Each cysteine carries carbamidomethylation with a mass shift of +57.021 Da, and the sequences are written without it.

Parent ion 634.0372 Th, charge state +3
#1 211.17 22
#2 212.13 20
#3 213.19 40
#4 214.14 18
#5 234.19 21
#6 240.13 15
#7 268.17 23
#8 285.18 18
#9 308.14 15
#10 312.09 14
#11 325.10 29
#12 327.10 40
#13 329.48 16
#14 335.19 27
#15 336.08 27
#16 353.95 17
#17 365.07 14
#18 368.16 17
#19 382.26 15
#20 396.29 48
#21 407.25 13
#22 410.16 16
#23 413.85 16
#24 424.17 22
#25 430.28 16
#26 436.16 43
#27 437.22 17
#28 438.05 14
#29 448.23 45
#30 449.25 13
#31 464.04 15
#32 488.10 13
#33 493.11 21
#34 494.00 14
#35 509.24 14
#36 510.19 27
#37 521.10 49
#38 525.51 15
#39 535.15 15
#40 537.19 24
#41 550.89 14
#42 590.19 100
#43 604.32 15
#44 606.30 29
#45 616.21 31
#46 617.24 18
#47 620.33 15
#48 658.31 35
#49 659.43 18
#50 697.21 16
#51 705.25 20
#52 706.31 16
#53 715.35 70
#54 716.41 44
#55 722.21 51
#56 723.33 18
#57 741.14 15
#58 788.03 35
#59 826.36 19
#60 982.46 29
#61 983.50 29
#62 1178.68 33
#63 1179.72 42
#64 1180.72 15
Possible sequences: {"IVNPLGQPVD[Dehydrated]GLGPILTSK": "probable, 85%"}
Monoisotopic mass: 1899.0829 Da
Explained intensity: 37%
Observed mass: 1899.090 Da
Order not shown by the fragments: I1-V2, L5-Q7, P8-V9, D10-L12, P14-I15, S18-K19
Explained peaks:
* 213.19 = b2
* 234.19 = y2
* 327.10 = b3
* 335.19 = y3
* 424.17 = b4
* 448.23 = y4
* 449.25 = y4+i
* 509.24 = a5
* 537.19 = b5 or b11^2
* 590.19 = y12^2
* 658.31 = y6
* 659.43 = y6+i
* 715.35 = y7
* 722.21 = b7
* 723.33 = b7+i
* 982.46 = y10
* 1178.68 = y12

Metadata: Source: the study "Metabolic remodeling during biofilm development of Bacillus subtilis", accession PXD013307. Sample origin: Bacillus subtilis subsp. subtilis NCIB 3610 = ATCC 6051 = DSM 10. The enzyme used for digestion was trypsin. MS/MS fragmentation: HCD. The fragment scans are low resolution (about ±0.5 m/z).